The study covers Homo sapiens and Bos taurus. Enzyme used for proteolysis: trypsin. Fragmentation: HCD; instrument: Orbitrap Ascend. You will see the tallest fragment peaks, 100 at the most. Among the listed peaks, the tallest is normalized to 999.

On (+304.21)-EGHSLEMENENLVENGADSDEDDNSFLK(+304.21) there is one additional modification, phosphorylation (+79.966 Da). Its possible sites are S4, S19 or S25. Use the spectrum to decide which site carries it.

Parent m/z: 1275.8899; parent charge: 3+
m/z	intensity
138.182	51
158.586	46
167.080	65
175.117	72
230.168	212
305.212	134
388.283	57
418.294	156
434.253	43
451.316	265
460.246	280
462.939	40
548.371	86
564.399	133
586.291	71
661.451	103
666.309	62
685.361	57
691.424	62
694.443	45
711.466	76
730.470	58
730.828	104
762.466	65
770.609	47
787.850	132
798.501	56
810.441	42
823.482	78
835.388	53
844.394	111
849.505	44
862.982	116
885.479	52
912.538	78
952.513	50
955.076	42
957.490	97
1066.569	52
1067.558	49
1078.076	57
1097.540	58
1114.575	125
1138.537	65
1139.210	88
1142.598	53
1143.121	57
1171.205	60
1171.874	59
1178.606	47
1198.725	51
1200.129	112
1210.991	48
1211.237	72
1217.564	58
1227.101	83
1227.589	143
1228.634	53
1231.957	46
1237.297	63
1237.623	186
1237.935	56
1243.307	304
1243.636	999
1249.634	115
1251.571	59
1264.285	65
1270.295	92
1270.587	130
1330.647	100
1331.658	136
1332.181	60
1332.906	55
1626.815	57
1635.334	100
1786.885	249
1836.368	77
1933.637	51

Ion evidence (y4 at 798.501, y5 at 912.538 and y7 at 1142.598) fits S19, not S25. Judged by b10(2+) at 730.828, b11(2+) at 787.850 and b12(2+) at 844.394, the fit is to S19 and not to S4. The modification is placed on S19, which gives (+304.21)-EGHSLEMENENLVENGADS(+79.97)DEDDNSFLK(+304.21).

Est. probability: 99%
Explained peaks: y1 451.316; cleaved tag 305.212; y2 564.399; b11(2+) 787.850; b12(2+) 844.394; b10(2+) 730.828; b6 957.490; y5 912.538; y3 711.466; b9(2+) 666.309; b8 1217.564; y4 798.501; b12-H2O(2+) 835.388; y7 1142.598; y3-NH3 694.443; b1 434.253; b5-H2O 810.441